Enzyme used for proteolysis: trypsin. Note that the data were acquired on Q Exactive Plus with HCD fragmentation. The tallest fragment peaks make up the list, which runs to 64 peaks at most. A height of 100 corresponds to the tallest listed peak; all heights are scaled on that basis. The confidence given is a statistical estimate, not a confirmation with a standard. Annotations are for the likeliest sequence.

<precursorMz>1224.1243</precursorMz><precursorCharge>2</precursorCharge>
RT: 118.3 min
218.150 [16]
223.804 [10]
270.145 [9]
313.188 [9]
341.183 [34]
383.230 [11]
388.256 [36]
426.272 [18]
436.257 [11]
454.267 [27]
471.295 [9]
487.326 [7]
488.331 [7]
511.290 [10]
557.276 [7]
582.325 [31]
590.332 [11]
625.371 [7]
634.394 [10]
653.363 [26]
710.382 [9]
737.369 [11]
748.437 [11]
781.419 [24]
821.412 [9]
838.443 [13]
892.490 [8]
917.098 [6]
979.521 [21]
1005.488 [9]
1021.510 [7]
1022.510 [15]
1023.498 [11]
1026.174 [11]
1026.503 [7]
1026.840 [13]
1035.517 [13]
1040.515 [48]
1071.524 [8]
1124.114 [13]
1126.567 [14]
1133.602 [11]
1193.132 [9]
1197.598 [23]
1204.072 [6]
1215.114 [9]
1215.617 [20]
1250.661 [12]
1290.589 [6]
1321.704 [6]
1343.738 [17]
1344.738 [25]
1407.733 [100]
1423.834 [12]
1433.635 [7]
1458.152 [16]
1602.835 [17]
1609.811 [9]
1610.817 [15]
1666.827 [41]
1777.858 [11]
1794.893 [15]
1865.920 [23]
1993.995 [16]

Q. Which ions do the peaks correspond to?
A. 218.150 y2, 270.145 b3, 313.188 a4, 341.183 b4, 383.230 int(PTAI), 388.256 y4, 426.272 a5, 436.257 b5-H2O, 454.267 b5, 487.326 y5, 511.290 int(PTAIQ), 582.325 b6, 625.371 a7, 634.394 y6, 653.363 b7, 748.437 y7, 781.419 b8, 821.412 b9-NH3, 838.443 b9, 892.490 y9, 979.521 y10, 1022.510 b10-H2O, 1023.498 b10-NH3, 1040.515 b10, 1126.567 y11, 1133.602 y12-CH4SO, 1197.598 y12, 1215.114 parent-H2O++, 1215.617 parent-NH3++, 1250.661 b12, 1321.704 b13, 1343.738 y14-CH4SO, 1344.738 y14-CH4SO isotope, 1407.733 y14, 1602.835 y16-CH4SO, 1609.811 y15, 1610.817 y15 isotope, 1666.827 y16, 1777.858 y17-NH3, 1794.893 y17, 1865.920 y18, 1993.995 y19

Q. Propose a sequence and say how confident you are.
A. APTAIQAQGW[Oxidation]PIAM[Oxidation]SGSNFVGIAK, 90%

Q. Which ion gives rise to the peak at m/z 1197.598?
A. mz=1197.598; ion=y12; description=the last 12 residues (AMSGSNFVGIAK), charge 1+

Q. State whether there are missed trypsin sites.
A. The peptide contains none.